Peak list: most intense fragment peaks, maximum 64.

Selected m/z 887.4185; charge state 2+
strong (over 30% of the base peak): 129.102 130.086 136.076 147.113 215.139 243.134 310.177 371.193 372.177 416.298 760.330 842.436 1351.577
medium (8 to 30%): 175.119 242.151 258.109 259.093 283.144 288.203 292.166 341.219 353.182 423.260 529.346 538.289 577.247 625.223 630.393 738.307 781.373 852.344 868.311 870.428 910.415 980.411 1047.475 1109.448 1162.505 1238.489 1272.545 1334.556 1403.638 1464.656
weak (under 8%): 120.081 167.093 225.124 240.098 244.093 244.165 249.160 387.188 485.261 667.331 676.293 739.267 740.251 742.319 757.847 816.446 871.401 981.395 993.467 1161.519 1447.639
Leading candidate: IEQLQN(deam)HENEDIYK
Reliability: 40%
Alternatives: IEQ(deam)LQNHENEDIYK, 35%; IEQLQ(deam)NHENEDIYK, 25%
The site of the modification is ambiguous.
Protein: Importin subunit alpha-3 (KPNA4, O00629)
Residues: 462-475
Observed mass: 1772.822 Da
Assignments (first sequence): 129.102 = y1-H2O, 130.086 = y1-NH3, 136.076 = immonium Y, 147.113 = y1, 215.139 = a2, 225.124 = b2-H2O, 240.098 = internal-EQ-H2O, 242.151 = internal-QL, 243.134 = b2, 244.093 = internal-QN(deam), 258.109 = internal-EQ, 292.166 = y2-H2O, 310.177 = y2, 353.182 = b3-H2O, 371.193 = b3, 423.260 = y3, 538.289 = y4, 667.331 = y5, 676.293 = b11^2, 757.847 = y12-NH3^2, 781.373 = y6, 910.415 = y7, 993.467 = b8, 1047.475 = y8, 1162.505 = y9, 1272.545 = y10-H2O, 1334.556 = b11-NH3, 1351.577 = b11, 1403.638 = y11, 1447.639 = b12-NH3, 1464.656 = b12

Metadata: Organism of origin: Homo sapiens. Experimental condition: clinical group: histologically normal; time: fetal; material: brain; extract: basic reversed-phase peptide fractionation; method: basic reversed-phase fractionation, LTQ Orbitrap Elite; fraction: 03. Proteins were proteolysed with trypsin. Fragmented using HCD.